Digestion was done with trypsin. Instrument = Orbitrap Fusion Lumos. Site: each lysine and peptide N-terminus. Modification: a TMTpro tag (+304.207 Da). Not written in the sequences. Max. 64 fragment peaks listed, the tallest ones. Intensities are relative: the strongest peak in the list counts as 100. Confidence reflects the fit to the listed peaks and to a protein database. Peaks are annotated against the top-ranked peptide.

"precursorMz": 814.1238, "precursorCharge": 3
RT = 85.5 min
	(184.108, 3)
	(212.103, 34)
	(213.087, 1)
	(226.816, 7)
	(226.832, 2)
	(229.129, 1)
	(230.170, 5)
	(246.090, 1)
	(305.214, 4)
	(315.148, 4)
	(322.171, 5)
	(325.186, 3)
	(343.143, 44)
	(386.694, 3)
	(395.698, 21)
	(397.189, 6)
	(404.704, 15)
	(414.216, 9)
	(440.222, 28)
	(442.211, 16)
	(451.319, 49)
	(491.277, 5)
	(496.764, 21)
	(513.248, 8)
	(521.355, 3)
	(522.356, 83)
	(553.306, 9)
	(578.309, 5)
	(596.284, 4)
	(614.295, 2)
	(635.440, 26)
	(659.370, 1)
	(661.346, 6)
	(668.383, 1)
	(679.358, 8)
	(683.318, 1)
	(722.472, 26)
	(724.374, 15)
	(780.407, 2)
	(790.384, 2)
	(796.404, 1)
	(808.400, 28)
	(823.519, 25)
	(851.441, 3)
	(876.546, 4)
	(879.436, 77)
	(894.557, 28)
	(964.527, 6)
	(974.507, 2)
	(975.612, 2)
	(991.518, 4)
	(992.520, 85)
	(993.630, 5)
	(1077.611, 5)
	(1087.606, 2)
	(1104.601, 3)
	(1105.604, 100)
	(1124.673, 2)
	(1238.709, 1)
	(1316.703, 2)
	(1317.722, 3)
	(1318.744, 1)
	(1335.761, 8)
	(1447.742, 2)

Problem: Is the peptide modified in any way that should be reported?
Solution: No modifications to list.

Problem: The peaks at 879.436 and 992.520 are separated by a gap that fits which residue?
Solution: The residue mass of leucine or isoleucine (L/I) is 113.084, which matches the gap of 113.084.

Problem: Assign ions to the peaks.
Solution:
  451.319 y1 +K
  522.356 y2 +A
  635.440 y3 +L
  722.472 y4 +S
  823.519 y5 +T
  894.557 y6 +A
  993.630 y7 +V
  1124.673 y8 +M
  1238.709 y9 +N
  1335.761 y10 +P
  668.383 y10(2+)
  491.277 b2 +GE
  578.309 b3 +S
  679.358 b4 +T
  808.400 b5 +E
  879.436 b6 +A
  992.520 b7 +L
  1105.604 b8 +L
  1316.703 b10 +PN
  1447.742 b11 +M
  876.546 y6-H2O
  975.612 y7-H2O
  1318.744 y10-NH3
  661.346 b4-H2O
  790.384 b5-H2O
  974.507 b7-H2O
  780.407 a5
  851.441 a6
  964.527 a7
  1077.611 a8
  184.108 internal-PN-CO
  212.103 internal-PN
  246.090 internal-NM
  325.186 internal-LPN
  343.143 internal-PNM
  442.211 internal-PNMV
  513.248 internal-PNMVA
  614.295 internal-PNMVAT
  305.214 tag ion

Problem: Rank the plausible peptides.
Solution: GESTEALLPNMVATSLAK
Posterior probability: 0.99

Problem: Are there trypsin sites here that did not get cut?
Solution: None were missed.

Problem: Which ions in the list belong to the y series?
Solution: y1, y2, y3, y4, y5, y6, y7, y8, y9 and y10.